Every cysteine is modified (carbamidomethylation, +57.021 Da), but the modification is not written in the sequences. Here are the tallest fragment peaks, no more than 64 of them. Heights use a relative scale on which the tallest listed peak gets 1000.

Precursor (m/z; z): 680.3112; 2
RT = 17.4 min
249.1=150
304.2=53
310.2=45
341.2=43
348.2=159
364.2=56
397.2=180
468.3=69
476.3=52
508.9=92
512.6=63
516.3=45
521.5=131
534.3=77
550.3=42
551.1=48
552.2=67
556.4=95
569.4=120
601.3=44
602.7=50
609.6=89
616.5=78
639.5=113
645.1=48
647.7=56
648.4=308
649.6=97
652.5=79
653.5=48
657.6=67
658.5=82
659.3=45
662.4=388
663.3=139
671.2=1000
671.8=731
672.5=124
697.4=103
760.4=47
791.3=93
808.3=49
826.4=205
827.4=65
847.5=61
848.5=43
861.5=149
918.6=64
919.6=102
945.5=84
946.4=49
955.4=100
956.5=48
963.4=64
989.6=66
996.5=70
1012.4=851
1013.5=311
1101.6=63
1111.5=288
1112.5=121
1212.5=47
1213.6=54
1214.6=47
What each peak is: 310.2 y2+ | 397.2 y3+ | 468.3 y4+ | 569.4 y5+ | 697.4 y6+ | 826.4 y7+ | 955.4 y8+ | 1012.4 y9+ | 1111.5 y10+ | 556.4 y10++ | 1212.5 y11+ | 249.1 b2+ | 348.2 b3+ | 534.3 b5+ | 791.3 b7+ | 963.4 b9+ | 1213.6 b11+ | 552.2 y5-NH3+ | 808.3 y7-H2O+ | 516.3 b5-H2O+ | 945.5 b9-H2O+ | 671.2 p-H2O++ | 827.4 y7+ iso1 | 956.5 y8+ iso1 | 1013.5 y9+ iso1 | 1112.5 y10+ iso1 | 1214.6 b11+ iso1
Peptide call: M[Oxidation]TVGEEQTASYK
How sure: confident, 99%
Alternatives: nothing close
Mods: oxidation on M1
Monoisotopic mass: 1358.6024 Da
Bond coverage: 11 of 11
Residues the ladder does not order: none

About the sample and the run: Recorded for this sample: run type: standard; material: synthetic tryptic peptide pool. Instrument: Orbitrap Fusion ETD (fragmentation by CID). The fragment scans are low resolution (about ±0.5 m/z). Material: synthetic peptides.